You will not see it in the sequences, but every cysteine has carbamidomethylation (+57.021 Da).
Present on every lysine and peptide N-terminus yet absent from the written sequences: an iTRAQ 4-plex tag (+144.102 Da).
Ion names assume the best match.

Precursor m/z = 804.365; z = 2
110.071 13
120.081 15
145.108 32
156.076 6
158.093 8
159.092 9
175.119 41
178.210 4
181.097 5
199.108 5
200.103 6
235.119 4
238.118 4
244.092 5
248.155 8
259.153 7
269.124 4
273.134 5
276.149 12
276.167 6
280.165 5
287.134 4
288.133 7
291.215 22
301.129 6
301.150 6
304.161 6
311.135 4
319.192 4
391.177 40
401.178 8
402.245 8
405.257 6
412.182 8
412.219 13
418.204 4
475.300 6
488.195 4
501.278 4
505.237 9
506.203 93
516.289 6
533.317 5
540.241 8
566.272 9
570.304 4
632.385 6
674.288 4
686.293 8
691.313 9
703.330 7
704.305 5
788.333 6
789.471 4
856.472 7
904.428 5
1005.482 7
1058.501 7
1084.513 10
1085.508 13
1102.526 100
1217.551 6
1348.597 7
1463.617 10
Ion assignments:
ion	m/z
y1 +R	175.119
y2 +E	304.161
y3 +N	418.204
y4 +S	505.237
y5 +W	691.313
y7 +VN	904.428
y8 +T	1005.482
y9 +P	1102.526
y10 +D	1217.551
b1 +M	276.149
b2 +D	391.177
b3 +D	506.203
b5 +PT	704.305
y1-NH3	158.093
y2-NH3	287.134
y3-NH3	401.178
y5-NH3	674.288
y6-NH3	788.333
y9-H2O	1084.513
y9-NH3	1085.508
b3-H2O	488.195
b5-H2O	686.293
a1	248.155
internal-PT-H2O	181.097
internal-PT	199.108
internal-NE	244.092
internal-NW-CO	273.134
internal-NW	301.129
internal-PTVN	412.219
imm(W)	159.092
whole tag	145.108
Top candidate: MDDPTVNWSNER (almost certain)
Formula: C64[13C]3H102N19[15N]O24S; Calculated mass: 1606.7168 Da; Bonds covered: 10 of 11; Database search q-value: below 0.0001; Precursor neutral mass: 1606.715 Da

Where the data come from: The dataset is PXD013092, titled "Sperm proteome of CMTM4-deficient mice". The sample was obtained from Mus musculus. Recorded for this sample: material: sperm; itraq mix: Cmtm4 knockout and wild type. Proteins were cut into peptides with trypsin. Note that the instrument was Q Exactive.